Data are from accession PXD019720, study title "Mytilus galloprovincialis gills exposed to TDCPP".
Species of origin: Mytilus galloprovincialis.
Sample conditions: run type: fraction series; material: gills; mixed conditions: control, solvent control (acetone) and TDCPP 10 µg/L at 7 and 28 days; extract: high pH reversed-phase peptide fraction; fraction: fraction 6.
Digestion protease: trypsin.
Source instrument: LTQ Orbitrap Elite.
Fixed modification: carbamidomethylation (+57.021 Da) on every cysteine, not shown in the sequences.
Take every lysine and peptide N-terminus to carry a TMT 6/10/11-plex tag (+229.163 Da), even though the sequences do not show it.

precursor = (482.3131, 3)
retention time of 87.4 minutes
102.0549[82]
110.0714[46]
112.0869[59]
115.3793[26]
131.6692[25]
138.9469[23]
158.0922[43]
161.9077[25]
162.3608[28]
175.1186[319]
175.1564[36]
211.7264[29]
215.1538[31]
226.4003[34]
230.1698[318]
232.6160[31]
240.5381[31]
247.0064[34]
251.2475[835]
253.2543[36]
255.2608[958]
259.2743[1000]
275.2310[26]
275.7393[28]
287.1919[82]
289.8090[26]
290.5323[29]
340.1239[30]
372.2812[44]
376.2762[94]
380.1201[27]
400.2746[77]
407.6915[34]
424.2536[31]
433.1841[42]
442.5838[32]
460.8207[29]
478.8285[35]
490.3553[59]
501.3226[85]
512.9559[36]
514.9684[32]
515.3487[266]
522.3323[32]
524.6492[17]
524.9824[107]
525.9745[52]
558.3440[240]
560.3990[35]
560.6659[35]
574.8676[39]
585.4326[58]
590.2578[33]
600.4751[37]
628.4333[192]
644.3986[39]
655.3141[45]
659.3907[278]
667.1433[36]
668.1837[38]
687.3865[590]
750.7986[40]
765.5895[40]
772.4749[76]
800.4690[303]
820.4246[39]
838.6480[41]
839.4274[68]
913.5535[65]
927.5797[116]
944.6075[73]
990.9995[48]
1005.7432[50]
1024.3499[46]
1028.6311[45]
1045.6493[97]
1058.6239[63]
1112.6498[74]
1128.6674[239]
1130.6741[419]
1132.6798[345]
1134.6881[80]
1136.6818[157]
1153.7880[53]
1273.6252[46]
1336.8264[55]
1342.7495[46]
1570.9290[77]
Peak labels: b5 687.3865 | y1 175.1186 | cleaved tag 230.1698 | b6 800.4690 | a5 659.3907 | y2-NH3 515.3487 | b4 558.3440 | y3-NH3 628.4333 | y6-NH3 927.5797 | y7 1045.6493 | b3 501.3226 | b1 287.1919 | imm. E 102.0549 | b2 400.2746 | a6 772.4749 | y6 944.6075 | b7 913.5535 | imm. R-NH3 112.0869 | y7-NH3 1028.6311 | a2 372.2812 | y1-NH3 158.0922
Proposed sequence: GLTGEIIKR (prob. 99%)
Modifications: only the fixed ones; Elemental formula: C59[13C]8H119N15[15N]2O17; Calculated mass: 1443.9179 Da; Share of listed intensity explained: 35%; Bond coverage: 8 of 8; Taxon: Mytilus galloprovincialis; Residues whose order the peaks leave open: none